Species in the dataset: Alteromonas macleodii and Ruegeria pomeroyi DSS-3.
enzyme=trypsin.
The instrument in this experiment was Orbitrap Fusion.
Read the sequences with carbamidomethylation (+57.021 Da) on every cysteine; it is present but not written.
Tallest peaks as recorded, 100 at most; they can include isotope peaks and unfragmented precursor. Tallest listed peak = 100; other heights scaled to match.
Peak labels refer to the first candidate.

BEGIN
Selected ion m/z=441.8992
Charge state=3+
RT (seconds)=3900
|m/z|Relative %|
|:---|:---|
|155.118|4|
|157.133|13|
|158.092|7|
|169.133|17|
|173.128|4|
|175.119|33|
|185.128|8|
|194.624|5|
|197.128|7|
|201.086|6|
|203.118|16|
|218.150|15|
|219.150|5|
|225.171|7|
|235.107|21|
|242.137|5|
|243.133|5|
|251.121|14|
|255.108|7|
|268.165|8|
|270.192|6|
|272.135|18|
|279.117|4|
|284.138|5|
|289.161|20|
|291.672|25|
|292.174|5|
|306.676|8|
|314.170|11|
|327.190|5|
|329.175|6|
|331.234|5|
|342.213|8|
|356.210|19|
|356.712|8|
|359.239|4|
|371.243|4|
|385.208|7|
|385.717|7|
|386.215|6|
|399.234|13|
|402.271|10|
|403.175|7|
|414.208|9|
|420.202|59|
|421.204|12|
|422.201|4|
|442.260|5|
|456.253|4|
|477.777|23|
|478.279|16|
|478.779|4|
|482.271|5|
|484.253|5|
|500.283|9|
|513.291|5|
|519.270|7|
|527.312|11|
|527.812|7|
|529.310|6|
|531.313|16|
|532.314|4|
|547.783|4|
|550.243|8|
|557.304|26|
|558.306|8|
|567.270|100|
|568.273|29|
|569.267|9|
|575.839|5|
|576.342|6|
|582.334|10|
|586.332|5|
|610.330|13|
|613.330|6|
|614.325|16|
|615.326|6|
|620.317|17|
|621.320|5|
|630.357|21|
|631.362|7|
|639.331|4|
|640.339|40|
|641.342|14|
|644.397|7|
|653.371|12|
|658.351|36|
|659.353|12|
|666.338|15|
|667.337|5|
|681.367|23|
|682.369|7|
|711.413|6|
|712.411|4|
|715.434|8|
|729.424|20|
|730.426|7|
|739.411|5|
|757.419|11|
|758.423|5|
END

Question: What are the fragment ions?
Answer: 158.09 is y(1)-NH3 | 175.12 is y(1) | 243.13 is int LE | 251.12 is int FM-CO | 270.19 is b(2) | 272.14 is y(2)-NH3 | 279.12 is int FM | 284.14 is y(4)++ | 289.16 is y(2) | 371.24 is a(3) | 399.23 is b(3) | 403.18 is y(3)-NH3 | 420.20 is y(3) | 421.20 is y(3) M+1 | 482.27 is b(4)-H2O | 500.28 is b(4) | 529.31 is a(5) | 550.24 is y(4)-NH3 | 557.30 is b(5) | 558.31 is b(5) M+1 | 567.27 is y(4) | 568.27 is y(4) M+1 | 630.36 is a(6) | 631.36 is a(6) M+1 | 640.34 is b(6)-H2O | 641.34 is b(6)-H2O M+1 | 658.35 is b(6) | 659.35 is b(6) M+1 | 666.34 is y(5) | 667.34 is y(5) M+1 | 729.42 is a(7) | 730.43 is a(7) M+1 | 739.41 is b(7)-H2O | 757.42 is b(7) | 758.42 is b(7) M+1

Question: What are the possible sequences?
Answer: RLETGTVFMNR, almost certain, 99%

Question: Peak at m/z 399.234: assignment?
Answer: The peak at m/z 399.234 is assigned to b(3), which represents the first 3 residues (RLE), charge 1+.

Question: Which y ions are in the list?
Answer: y1, y2, y3, y4 and y5.